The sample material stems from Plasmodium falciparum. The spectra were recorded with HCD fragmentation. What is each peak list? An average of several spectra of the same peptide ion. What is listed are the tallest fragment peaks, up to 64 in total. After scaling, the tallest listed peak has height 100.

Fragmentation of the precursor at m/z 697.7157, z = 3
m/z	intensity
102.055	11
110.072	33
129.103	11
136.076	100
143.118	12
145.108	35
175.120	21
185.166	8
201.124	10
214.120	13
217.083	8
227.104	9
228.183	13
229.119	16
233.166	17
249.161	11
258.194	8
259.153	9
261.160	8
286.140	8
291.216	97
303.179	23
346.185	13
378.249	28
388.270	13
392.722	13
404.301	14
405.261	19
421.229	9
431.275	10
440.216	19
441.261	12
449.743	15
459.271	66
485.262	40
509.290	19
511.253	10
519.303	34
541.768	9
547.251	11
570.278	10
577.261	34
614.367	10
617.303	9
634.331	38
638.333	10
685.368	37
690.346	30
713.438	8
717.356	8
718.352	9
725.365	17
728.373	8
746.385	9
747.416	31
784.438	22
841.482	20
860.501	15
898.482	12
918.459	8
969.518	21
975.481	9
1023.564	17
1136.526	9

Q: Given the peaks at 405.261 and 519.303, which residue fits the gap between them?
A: Observed difference: 114.042. Matching residue: asparagine (N). Residue mass: 114.043.

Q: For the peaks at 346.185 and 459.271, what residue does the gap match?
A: The observed gap, 113.086, agrees with the residue mass of leucine or isoleucine (L/I), 113.084.

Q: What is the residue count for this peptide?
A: Peptide length = 16 residues.

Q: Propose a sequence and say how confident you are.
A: (+144.10)-NSIPEVNAVYLIDNNK(+144.10) (prob. 99%)

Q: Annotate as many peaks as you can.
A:
291.216  y(1) +K(+144.10)
405.261  y(2) +N
519.303  y(3) +N
634.331  y(4) +D
747.416  y(5) +I
860.501  y(6) +L
1023.564  y(7) +Y
259.153  b(1) +(+144.10)-N
346.185  b(2) +S
459.271  b(3) +I
685.368  b(5) +PE
784.438  b(6) +V
898.482  b(7) +N
969.518  b(8) +A
617.303  y(4)-NH3
441.261  b(3)-H2O
431.275  a(3)
201.124  int SI
214.120  int VN
227.104  int PE
229.119  int EV
440.216  int PEVN
511.253  int PEVNA
102.055  imm(E)
136.076  imm(Y)
145.108  cleaved tag

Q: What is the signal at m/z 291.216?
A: The peak at m/z 291.216 is y(1): the last residue (K), charge 1+.